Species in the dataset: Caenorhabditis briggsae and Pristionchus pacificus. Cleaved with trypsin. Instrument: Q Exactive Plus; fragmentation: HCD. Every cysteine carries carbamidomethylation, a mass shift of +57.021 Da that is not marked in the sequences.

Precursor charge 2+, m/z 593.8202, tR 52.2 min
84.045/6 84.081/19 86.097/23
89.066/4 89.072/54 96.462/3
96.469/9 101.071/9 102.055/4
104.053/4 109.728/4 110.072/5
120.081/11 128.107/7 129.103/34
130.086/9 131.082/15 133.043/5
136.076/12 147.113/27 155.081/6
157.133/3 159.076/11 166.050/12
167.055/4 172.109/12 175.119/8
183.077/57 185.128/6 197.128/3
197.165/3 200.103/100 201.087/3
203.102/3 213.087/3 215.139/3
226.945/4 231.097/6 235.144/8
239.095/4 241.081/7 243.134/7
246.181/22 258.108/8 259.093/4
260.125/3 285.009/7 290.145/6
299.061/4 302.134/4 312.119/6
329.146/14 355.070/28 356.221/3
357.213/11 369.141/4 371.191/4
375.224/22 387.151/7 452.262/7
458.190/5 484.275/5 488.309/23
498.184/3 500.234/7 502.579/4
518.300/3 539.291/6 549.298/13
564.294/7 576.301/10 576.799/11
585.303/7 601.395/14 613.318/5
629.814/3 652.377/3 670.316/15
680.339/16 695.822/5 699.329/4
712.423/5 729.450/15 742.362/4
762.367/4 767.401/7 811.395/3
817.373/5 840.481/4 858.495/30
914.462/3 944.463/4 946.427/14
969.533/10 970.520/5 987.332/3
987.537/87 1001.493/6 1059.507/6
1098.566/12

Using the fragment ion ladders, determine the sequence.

The precursor ion (m/z 593.8202, charge 2+) has a neutral mass of 1185.626 Da.

y ladder as read from the C-terminus, with water plus a proton (19.018) as the base:
y1 147.113: +128.095 = K
y2 246.181: +99.068 = V
y3 375.224: +129.043 = E
y4 488.309: +113.085 = L/I
y5 601.395: +113.086 = L/I
y6 729.450: +128.055 = Q
y7 858.495: +129.045 = E
y8 987.537: +129.042 = E
Step from the final y ion to the whole peptide (MH+): 199.10 = possibly A + Q (order not shown)

b series, reading in from the N-terminus, initial value a proton (1.007):
b2 200.103: +199.096 = possibly A + Q (order not shown)
b3 329.146: +129.043 = E
b4 458.190: +129.044 = E
b6 699.329: +241.139 = possibly L/I + Q (order not shown)

That gives <gap 199.096>EEQLLEVK; these steps do not settle the rest. Each L may be isoleucine.

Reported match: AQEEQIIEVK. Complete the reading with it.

199.096: AQ, 199.096 by calculation
Total: 1185.624 Da calculated, 1185.626 Da from the precursor.

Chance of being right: 99%
Annotation:
| m/z | ion |
|---|---|
| 84.045 | immonium E-18 |
| 84.081 | immonium K-17 |
| 86.097 | immonium L/I |
| 101.071 | immonium Q |
| 102.055 | immonium E |
| 129.103 | y1-18 |
| 130.086 | y1-17 |
| 147.113 | y1 |
| 172.109 | a2 |
| 183.077 | b2-17 |
| 200.103 | b2 |
| 215.139 | int. IE-28 |
| 231.097 | int. EE-28 |
| 241.081 | int. EE-18 |
| 243.134 | int. IE |
| 246.181 | y2 |
| 258.108 | int. QE |
| 259.093 | int. EE |
| 312.119 | b3-17 |
| 329.146 | b3 |
| 356.221 | y6-18^2 |
| 357.213 | y3-18 |
| 369.141 | int. QEE-18 |
| 371.191 | int. EQI |
| 375.224 | y3 |
| 387.151 | int. QEE |
| 458.190 | b4 |
| 484.275 | int. EQII |
| 488.309 | y4 |
| 500.234 | int. EEQI |
| 549.298 | y9-18^2 |
| 585.303 | precursor-17^2 |
| 601.395 | y5 |
| 699.329 | b6 |
| 712.423 | y6-17 |
| 729.450 | y6 |
| 840.481 | y7-18 |
| 858.495 | y7 |
| 969.533 | y8-18 |
| 987.537 | y8 |
| 1098.566 | y9-17 |